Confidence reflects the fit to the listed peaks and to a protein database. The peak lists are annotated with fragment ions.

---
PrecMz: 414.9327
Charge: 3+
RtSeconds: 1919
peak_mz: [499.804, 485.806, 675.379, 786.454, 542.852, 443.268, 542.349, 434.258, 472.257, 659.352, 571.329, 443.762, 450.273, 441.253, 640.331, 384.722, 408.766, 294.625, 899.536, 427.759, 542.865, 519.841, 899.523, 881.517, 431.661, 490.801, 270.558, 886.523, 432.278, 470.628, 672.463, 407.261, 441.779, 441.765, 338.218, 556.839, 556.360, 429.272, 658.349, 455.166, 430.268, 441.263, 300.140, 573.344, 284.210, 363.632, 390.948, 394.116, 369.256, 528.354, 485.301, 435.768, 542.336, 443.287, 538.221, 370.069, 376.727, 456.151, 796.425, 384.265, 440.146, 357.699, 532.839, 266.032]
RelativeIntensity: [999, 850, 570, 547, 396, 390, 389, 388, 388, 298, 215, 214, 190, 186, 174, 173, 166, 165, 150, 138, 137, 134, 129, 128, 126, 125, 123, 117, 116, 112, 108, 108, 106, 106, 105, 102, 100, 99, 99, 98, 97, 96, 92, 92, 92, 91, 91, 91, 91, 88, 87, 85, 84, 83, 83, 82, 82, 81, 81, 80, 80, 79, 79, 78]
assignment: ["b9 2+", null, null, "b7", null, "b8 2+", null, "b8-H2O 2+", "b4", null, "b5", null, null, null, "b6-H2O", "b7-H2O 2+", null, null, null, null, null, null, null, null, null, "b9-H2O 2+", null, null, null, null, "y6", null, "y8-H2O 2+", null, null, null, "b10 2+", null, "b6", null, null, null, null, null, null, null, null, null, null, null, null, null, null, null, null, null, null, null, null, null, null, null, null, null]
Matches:
* SRVEVSKVLIL, probability 99%
Mods: none
Elemental formula: C56H103N15O16
Error: +4.5 ppm
Explained intensity: 34%
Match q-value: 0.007
From protein: Carbamoyl-phosphate synthase [ammonia], mitochondrial (Cps1, Q8C196)
Species: Mus musculus

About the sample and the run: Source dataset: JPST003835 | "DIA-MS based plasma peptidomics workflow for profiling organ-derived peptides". Organism: Mus musculus. Sample conditions: material: liver; extract: endogenous peptide extract. Enzyme: none (no digestion step). These spectra were measured on timsTOF HT.